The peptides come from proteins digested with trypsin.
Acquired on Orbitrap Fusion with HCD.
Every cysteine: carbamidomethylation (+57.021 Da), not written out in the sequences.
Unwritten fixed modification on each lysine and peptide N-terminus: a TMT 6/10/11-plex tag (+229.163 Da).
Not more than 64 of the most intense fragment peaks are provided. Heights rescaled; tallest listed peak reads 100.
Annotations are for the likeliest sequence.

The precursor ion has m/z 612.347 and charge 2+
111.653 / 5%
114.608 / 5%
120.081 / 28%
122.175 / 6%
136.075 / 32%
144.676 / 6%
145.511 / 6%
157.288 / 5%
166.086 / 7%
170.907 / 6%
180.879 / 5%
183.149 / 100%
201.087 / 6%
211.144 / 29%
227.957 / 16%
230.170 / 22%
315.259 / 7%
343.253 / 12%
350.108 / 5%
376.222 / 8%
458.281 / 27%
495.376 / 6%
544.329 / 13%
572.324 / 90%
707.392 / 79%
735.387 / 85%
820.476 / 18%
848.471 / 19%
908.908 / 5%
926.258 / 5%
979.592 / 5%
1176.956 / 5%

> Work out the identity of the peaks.
IP-CO internal = 183.149, b3 = 572.324, b4 = 735.387, a4 = 707.392, Imm-Y = 136.075, IP internal = 211.144, Imm-F = 120.081, b2 = 458.281, intact tag = 230.170, b5 = 848.471, a5 = 820.476, a3 = 544.329, b1 = 343.253, y3 = 376.222, y1 = 166.086, a1 = 315.259

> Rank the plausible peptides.
IDNYIPIF
Estimated probability: 0.99
Alternative assignments: nothing close